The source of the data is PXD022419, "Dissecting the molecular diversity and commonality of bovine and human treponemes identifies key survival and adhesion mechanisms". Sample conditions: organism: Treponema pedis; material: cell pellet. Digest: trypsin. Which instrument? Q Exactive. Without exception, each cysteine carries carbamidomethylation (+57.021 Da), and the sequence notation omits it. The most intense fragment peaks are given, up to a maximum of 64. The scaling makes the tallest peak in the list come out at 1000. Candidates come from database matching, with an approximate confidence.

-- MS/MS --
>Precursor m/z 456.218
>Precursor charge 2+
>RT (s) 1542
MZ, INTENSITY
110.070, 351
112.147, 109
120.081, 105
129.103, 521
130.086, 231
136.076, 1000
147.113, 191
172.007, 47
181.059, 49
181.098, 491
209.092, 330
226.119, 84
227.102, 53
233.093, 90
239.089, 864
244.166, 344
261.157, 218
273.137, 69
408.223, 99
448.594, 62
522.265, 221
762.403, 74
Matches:
#1 EPYNFNK (prob. 99%)
Modifications: none; Calculated monoisotopic mass: 910.4185 Da; Intensity explained: 53%; Bonds covered: 5 of 6; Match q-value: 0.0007; Protein match: Hydrogenase, Fe-only (TPE_0919, S5ZTE2); Position in protein: 580-586
Fragment ions:
- immonium F, 120.08
- y1-H2O, 129.10
- y1-NH3, 130.09
- immonium Y, 136.08
- y1, 147.11
- b2-H2O, 209.09
- b2, 227.10
- y2, 261.16
- y3, 408.22
- y4, 522.27